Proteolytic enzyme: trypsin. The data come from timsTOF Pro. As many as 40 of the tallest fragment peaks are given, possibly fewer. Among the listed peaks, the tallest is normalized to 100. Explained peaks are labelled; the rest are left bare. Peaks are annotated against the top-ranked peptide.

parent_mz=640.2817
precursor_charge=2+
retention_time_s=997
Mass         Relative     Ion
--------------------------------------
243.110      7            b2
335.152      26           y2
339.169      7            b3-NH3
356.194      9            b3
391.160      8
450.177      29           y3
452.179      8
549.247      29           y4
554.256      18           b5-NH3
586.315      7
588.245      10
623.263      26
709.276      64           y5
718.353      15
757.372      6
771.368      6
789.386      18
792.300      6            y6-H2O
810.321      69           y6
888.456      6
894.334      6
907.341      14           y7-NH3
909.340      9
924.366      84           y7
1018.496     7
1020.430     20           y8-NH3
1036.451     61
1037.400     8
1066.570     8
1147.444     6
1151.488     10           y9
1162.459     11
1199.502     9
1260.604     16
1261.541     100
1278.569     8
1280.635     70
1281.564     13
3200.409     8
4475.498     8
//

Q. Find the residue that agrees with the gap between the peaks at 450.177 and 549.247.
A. Here the gap is 99.070, a match for valine (V) with its residue mass of 99.068.

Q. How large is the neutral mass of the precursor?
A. Mass (neutral) 1278.549 Da, computed as (m/z − 1.00728) × 2.

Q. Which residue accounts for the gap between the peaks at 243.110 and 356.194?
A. The spacing of 113.084 matches leucine or isoleucine (L/I), whose residue mass is 113.084.

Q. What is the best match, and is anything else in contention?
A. QNLNTC(cam)VDC(cam)R - secure, 99%

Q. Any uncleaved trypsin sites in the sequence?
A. Zero.

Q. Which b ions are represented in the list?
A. b2 and b3.

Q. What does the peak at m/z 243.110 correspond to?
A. For m/z 243.110, the assignment is b2: the first 2 residues (QN), charge 1+.